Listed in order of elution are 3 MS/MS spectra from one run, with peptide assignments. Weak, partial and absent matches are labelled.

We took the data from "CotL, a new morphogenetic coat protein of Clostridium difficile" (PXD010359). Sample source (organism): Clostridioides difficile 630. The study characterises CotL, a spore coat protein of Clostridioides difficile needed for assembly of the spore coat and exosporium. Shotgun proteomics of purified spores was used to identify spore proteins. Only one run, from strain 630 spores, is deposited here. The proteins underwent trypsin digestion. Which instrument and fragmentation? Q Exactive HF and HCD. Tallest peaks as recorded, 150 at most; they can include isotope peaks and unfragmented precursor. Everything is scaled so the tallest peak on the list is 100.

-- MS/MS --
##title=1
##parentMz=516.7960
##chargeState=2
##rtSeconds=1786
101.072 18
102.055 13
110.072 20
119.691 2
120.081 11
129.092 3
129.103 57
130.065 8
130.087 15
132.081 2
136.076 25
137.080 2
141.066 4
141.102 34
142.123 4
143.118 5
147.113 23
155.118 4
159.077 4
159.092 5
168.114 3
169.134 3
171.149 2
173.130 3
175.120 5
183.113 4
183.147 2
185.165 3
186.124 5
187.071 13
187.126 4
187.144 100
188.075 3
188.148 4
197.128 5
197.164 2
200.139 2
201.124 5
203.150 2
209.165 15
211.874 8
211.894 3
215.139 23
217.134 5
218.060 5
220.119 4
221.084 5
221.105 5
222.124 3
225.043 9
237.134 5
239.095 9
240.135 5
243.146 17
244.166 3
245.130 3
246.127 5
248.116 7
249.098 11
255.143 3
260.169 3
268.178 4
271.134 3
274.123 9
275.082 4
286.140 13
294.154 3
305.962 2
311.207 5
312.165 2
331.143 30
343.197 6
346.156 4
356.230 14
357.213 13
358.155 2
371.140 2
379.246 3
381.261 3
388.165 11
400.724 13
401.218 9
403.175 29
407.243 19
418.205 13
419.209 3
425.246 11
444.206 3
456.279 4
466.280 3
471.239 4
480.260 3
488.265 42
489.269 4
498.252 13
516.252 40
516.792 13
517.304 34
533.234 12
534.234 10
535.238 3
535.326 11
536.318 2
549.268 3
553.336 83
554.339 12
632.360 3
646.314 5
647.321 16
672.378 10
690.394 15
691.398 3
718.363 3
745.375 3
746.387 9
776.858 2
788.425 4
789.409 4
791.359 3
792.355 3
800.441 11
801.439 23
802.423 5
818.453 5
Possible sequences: {"TIQHPVN[Ammonia-loss]IK": "70%"}
Marked peaks: a2 (187.144); y5 (553.336); y1-18 (129.103); y1 (147.113); b2 (215.139); immonium H (110.072); immonium Q (101.072); y1-17 (130.087); y6 (690.394); y3 (357.213); y5 iso1 (554.339); y7-17^2 (401.218); b3 (343.197); y7 (818.453); b2-18 (197.128); a2 iso1 (188.148); y4 (456.279); b4 (480.260); y6 iso1 (691.398)

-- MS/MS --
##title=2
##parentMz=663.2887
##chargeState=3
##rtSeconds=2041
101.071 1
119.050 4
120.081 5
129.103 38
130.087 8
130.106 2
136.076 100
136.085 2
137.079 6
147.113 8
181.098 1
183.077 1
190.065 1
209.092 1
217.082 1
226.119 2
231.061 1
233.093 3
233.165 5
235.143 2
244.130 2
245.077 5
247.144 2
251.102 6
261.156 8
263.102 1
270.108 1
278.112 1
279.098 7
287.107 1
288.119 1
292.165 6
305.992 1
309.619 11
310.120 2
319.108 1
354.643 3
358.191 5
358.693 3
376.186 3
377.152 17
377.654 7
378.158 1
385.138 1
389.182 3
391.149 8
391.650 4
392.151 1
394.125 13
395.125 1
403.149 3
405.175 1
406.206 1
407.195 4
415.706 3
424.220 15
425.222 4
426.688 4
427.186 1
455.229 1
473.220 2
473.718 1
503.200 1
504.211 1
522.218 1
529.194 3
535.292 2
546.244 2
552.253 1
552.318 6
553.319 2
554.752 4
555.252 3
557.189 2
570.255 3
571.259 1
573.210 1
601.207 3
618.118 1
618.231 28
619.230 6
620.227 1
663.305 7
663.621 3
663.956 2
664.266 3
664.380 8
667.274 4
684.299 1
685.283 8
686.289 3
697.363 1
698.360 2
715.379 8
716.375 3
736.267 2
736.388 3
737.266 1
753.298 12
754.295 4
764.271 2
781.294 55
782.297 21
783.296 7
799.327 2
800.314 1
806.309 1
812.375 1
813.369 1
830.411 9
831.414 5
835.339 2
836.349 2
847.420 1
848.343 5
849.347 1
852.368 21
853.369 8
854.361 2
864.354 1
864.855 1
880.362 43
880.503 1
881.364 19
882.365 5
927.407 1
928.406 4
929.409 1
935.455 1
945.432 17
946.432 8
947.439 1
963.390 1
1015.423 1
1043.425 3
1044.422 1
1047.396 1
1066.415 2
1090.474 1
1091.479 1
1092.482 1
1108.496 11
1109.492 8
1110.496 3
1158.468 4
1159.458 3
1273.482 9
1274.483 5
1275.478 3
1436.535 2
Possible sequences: {"[Carbamidomethyl]-C[Carbamidomethyl]ERDYVYDDYKYNK": "65%"}
Marked peaks: immonium Y (136.076); b5 (781.294); b6 (880.362); y1-18 (129.103); b4 (618.231); a6 (852.368); b5 iso1 (782.297); b6 iso1 (881.364); y7 (945.432); y3 (424.220); internal YDD (394.125); a5 (753.298); b4^2 (309.619); y8 (1108.496); y6 (830.411); b9 (1273.482); a6 iso1 (853.369); y2 (261.156); y5 (715.379); y1 (147.113); b5^2 (391.149); y1-17 (130.087); y8 iso1 (1109.492); y7 iso1 (946.432); internal DY (279.098); b5 iso2 (783.296); y4 (552.318); internal YK (292.165); immonium Y iso1 (137.079); b4 iso1 (619.230); internal DY-28 (251.102); b9 iso1 (1274.483); y6 iso1 (831.414); b6 iso2 (882.365); y5^2 (358.191); a5 iso1 (754.295); y3-17 (407.195); b5^2 iso1 (391.650); y8^2 (554.752); y3 iso1 (425.222); y7-17 (928.406); y8 iso2 (1110.496); b7 (1043.425); internal DYKY (570.255); y5^2 iso1 (358.693); b9 iso2 (1275.478); b4-17 (601.207); y8^2 iso1 (555.252); y6^2 (415.706); y2-17 (244.130); y4 iso1 (553.319); internal YDDY (557.189); y1-18 iso1 (130.106); b4^2 iso1 (310.120); b10 (1436.535); y7^2 (473.220); b5-17 (764.271); y4-17 (535.292); y8-17 iso1 (1092.482); y8-17 (1091.479); y12-18^2 (812.375); b7^2 (522.218); internal YDD iso1 (395.125); a1 (190.065); internal YN (278.112); y7-17 iso1 (929.409); a2 (319.108); internal YKY (455.229); internal DD (231.061); b12^2 (864.354); b12^2 iso1 (864.855); b5^2 iso2 (392.151); b7 iso1 (1044.422); y7 iso2 (947.439); b3 (503.200); y7^2 iso1 (473.718); internal DYKY iso1 (571.259); y3-18 (406.206)

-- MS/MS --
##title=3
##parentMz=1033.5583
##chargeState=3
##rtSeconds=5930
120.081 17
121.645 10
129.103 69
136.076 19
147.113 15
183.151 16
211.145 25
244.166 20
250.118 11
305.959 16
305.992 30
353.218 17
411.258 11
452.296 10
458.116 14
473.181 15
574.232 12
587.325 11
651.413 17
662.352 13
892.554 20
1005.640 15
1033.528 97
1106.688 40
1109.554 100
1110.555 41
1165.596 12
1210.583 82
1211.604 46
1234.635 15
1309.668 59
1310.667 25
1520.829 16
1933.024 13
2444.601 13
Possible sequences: {"VAKPVGVVAAITPC[Carbamidomethyl]TNPIVTPMSNAMFALK with an M+1 precursor": "85%"}
Marked peaks: y10 (1109.554); y11 (1210.583); y1-18 (129.103); y12 (1309.668); y10 iso1 (1110.555); b12 (1106.688); internal PI (211.145); y12 iso1 (1310.667); b10 (892.554); internal PVGV (353.218); b7 (651.413); immonium F (120.081); internal PC[Carbamidomethyl]TN (473.181); y1 (147.113); b11 (1005.640); y22-18^2 (1165.596); b9^2 (411.258)